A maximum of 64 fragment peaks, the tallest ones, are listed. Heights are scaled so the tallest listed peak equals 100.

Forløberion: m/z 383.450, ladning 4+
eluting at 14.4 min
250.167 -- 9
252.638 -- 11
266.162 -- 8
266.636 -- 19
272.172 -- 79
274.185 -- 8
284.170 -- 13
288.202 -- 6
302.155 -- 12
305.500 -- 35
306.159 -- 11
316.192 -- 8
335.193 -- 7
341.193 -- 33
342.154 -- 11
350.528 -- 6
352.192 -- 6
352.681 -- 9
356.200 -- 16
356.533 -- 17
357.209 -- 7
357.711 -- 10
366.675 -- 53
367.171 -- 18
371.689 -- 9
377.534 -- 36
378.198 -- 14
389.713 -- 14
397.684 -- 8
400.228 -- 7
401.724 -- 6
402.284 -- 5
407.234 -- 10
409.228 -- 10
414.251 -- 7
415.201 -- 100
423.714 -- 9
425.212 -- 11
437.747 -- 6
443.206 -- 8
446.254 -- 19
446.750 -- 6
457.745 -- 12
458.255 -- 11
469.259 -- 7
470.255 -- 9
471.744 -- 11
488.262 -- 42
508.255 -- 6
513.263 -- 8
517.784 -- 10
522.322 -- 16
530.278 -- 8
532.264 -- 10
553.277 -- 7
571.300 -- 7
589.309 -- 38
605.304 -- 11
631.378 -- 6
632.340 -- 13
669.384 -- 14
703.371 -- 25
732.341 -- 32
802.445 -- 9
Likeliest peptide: SHGIHAEPITFGHK (confidence 0.99)
Modifications: none | Chemical formula: C69H103N21O19 | Bonds covered: 8 of 13 | Protein: Adenylosuccinate lyase (purB, Q1DAL5) | Organism: Myxococcus xanthus | Precursor neutral mass: 1529.771 Da | Residues whose order the peaks leave open: S1-H5, H13-K14
Peak annotations: 266.162 = y2-H2O | 266.636 = b5 2+ | 284.170 = y2 | 302.155 = b6 2+ | 341.193 = y3 | 342.154 = FGH internal | 366.675 = b7 2+ | 400.228 = y7 2+ | 415.201 = b8 2+ | 443.206 = TFGH internal | 470.255 = y4-H2O | 471.744 = b9 2+ | 488.262 = y4 | 513.263 = b10-H2O 2+ | 532.264 = b5 | 571.300 = y5-H2O | 589.309 = y5 | 732.341 = b7

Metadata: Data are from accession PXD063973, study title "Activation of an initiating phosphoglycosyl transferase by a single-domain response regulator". Organism: Myxococcus xanthus DK 1622. Conditions of this sample: strain: DK1622 background; material: cells. Cleavage enzyme: trypsin. Mass spectrometer Orbitrap Exploris 480, fragmentation HCD.